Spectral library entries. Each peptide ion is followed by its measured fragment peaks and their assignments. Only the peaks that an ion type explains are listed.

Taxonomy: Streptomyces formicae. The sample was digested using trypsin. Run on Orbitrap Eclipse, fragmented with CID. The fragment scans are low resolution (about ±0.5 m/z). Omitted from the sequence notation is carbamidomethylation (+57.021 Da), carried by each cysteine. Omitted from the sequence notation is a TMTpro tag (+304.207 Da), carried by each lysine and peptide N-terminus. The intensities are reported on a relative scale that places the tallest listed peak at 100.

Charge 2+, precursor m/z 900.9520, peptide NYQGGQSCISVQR
419.30 43 b1
582.32 27 b2
710.51 72 b3
767.40 29 b4
824.60 24 b5
849.39 41 y7
891.97 27 parent-H2O^2
952.51 43 b6
1034.52 29 y9
1091.60 100 y10
1199.58 27 b8
1202.59 24 y11-NH3
1219.62 59 y11
1312.65 53 b9
1382.71 79 y12
1399.70 22 b10
1498.79 24 b11
1626.76 37 b12
1627.77 26 b12 isotope
Confidence: firm

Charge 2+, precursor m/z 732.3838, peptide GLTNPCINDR
362.29 13 b1
404.15 5 y3
447.35 5 a2
475.32 21 b2
517.21 6 y4
576.33 15 b3
690.50 67 b4
691.48 10 b4 isotope
723.82 42 parent-H2O^2
774.42 46 y6
775.41 5 y6 isotope
871.42 5 y7-NH3
888.44 19 y7
947.54 10 b6
989.52 31 y8
1060.56 23 b7
1102.58 11 y9
1289.68 100 b9
1290.64 13 b9 isotope
Confidence: firm

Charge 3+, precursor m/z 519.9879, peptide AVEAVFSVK
387.79 15 b5^2
392.73 14 y4^2
451.35 100 y1
452.32 18 y1 isotope
461.29 21 b6^2
495.85 23 b7-H2O^2
504.83 32 b7^2
545.33 100 b8-H2O^2
550.41 18 y2
554.30 23 b8^2
637.52 14 y3
638.48 3 y3 isotope
675.46 8 b4
774.49 14 b5
775.43 6 b5 isotope
784.51 5 y4
Confidence: firm